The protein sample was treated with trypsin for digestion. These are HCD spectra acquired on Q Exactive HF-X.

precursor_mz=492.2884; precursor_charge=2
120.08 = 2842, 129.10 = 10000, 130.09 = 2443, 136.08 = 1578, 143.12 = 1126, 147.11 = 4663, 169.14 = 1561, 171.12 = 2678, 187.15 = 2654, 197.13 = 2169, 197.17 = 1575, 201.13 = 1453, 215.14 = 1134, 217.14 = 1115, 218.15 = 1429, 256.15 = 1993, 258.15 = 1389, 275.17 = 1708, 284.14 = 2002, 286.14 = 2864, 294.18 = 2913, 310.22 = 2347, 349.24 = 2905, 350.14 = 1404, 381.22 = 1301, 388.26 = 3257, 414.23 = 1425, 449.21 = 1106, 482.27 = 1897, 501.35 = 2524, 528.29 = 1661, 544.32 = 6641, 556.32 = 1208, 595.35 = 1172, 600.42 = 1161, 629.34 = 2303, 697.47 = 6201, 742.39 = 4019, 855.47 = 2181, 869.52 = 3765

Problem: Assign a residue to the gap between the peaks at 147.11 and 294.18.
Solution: The spacing comes out at 147.07. That corresponds to phenylalanine (F), residue mass 147.07.

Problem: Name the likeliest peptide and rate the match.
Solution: KIADYVFK
Match probability: 99%
Also possible: -

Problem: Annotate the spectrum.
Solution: 120.08 (imm. F), 129.10 (y1-H2O+), 130.09 (y1-NH3+), 136.08 (imm. Y), 147.11 (y1+), 294.18 (y2+), 350.14 (internal ADY), 449.21 (internal ADYV), 556.32 (y4+), 742.39 (y6+), 855.47 (y7+)

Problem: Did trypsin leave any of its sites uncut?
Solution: Yes, 1: after K1.

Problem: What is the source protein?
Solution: Aldehyde-alcohol dehydrogenase (adhE, A0AB35G039, Leuconostoc gelidum), residues 302 to 309.

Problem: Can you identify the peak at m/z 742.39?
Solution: Ion: y6+. m/z: 742.39. Corresponds to the last 6 residues (ADYVFK), charge 1+.

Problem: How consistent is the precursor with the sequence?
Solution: Computed m/z 492.2817, giving +13.7 ppm error.